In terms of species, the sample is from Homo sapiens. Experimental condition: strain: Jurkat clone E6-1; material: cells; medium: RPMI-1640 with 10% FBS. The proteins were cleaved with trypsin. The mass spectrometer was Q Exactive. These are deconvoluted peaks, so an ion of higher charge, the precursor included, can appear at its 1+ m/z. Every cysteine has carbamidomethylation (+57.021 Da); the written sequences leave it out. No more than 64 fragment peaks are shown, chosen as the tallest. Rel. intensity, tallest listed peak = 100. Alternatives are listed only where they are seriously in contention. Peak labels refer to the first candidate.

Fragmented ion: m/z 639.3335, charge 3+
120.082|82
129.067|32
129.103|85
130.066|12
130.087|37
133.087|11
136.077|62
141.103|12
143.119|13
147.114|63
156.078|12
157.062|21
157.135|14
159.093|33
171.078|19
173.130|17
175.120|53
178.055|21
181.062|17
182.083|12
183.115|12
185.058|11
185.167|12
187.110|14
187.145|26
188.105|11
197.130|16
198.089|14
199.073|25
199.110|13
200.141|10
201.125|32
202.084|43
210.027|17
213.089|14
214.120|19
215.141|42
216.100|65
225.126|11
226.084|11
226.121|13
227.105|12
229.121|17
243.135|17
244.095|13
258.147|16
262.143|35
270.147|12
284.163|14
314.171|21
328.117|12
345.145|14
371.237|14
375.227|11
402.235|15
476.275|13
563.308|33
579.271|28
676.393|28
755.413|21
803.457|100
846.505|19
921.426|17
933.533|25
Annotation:
m/z 175.120: y1
m/z 185.058: b2-NH3
m/z 202.084: b2
m/z 402.235: y7²⁺
m/z 803.457: y7
Suggested sequence: SNLDEEVNVIPPHTPVR - 0.90
Modifications: none; Molecular formula: C83H134N24O28; Monoisotopic mass: 1914.9799 Da; Bonds covered: 3 of 16; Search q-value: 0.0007; Organism: Homo sapiens